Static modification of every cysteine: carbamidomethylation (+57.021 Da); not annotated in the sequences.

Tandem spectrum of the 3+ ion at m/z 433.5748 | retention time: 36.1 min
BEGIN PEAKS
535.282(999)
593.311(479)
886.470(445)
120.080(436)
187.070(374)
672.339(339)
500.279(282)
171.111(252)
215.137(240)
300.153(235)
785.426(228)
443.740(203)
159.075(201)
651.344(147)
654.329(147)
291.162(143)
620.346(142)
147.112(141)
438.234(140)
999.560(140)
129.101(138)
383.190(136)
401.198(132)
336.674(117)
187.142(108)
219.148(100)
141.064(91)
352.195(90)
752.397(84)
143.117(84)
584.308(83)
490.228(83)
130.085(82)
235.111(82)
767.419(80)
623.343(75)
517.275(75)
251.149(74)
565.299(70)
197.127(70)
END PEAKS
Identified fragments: 147.112 is y1 | 291.162 is y3 | 438.234 is y4 | 535.282 is y5 | 672.339 is y6 | 336.674 is y6²⁺ | 785.426 is y7 | 886.470 is y8 | 443.740 is y8²⁺ | 999.560 is y9 | 500.279 is y9²⁺ | 593.311 is y11²⁺ | 171.111 is b2 | 300.153 is b3 | 129.101 is y1-H2O | 130.085 is y1-NH3 | 517.275 is y5-H2O | 654.329 is y6-H2O | 767.419 is y7-H2O | 584.308 is y11-H2O²⁺ | 143.117 is a2 | 159.075 is internal GE-CO | 187.070 is internal GE | 187.142 is internal LT-CO | 197.127 is internal LT-H2O | 215.137 is internal LT | 251.149 is internal LH | 352.195 is internal TLH | 401.198 is internal GELT | 120.080 is imm F
Best hit: IGELTLHPFGSK, 99%
PTMs: none | Bond coverage: 10 of 11 | Neutral mass: 1297.703 Da | Peptide ends: one end was not made by the enzyme | Residues whose order the peaks leave open: G10-S11

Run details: The proteins were cleaved with trypsin. Tandem mass spectra were obtained on Orbitrap Exploris 480 by means of HCD fragmentation.